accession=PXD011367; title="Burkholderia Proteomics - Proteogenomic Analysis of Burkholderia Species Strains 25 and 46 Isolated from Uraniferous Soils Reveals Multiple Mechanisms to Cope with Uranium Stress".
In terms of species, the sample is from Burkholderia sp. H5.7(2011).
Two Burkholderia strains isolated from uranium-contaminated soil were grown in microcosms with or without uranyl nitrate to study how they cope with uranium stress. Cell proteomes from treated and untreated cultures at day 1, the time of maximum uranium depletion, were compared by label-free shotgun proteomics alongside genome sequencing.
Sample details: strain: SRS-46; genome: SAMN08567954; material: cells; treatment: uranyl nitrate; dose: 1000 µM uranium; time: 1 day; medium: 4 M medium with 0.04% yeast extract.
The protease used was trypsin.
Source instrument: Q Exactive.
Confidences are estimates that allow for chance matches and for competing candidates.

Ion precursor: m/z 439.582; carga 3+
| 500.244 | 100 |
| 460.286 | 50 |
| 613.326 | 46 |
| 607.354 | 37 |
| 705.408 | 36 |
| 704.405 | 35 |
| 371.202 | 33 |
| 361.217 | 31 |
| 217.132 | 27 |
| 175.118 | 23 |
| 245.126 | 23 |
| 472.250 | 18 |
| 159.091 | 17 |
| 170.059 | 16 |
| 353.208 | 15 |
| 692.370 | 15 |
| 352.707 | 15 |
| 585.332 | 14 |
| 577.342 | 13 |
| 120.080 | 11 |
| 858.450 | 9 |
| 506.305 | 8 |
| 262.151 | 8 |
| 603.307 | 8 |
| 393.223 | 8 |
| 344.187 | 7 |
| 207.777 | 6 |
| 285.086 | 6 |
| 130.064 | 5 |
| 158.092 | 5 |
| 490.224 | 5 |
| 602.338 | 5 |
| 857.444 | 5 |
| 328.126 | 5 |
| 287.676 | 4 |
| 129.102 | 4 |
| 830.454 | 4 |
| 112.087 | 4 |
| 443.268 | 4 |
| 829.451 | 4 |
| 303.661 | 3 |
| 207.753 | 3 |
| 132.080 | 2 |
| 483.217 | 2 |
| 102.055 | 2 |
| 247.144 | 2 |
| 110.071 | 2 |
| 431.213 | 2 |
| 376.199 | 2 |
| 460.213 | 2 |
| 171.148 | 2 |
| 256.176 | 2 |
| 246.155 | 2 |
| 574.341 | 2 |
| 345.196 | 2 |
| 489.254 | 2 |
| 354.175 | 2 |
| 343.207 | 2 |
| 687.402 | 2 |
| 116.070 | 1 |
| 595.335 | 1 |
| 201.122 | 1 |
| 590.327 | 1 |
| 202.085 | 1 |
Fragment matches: {"y1 +R": 175.118, "y2 +S": 262.151, "y3 +V": 361.217, "y4 +V": 460.286, "y5 +F": 607.354, "y6 +P": 704.405, "y6++": 352.707, "b2 +RV": 256.176, "b3 +D": 371.202, "b4 +E": 500.244, "b5 +I": 613.326, "b7 +PF": 857.444, "y1-NH3": 158.092, "y2-NH3": 245.126, "y3-NH3": 344.187, "y5-NH3": 590.327, "b2-NH3++": 120.080, "b3-NH3": 354.175, "b4-NH3": 483.217, "b6-H2O": 692.370, "a3": 343.207, "a4": 472.250, "a5": 585.332, "a7": 829.451, "int. FV": 247.144, "E immonium": 102.055, "R-NH3 immonium": 112.087}
Top hit: RVDEIPFVVSR (99%)
Mods: none; Molecular formula: C59H97N17O17; Monoisotopic mass: 1315.7248 Da; Cleavages seen: 9 of 10; Measured neutral mass: 1315.724 Da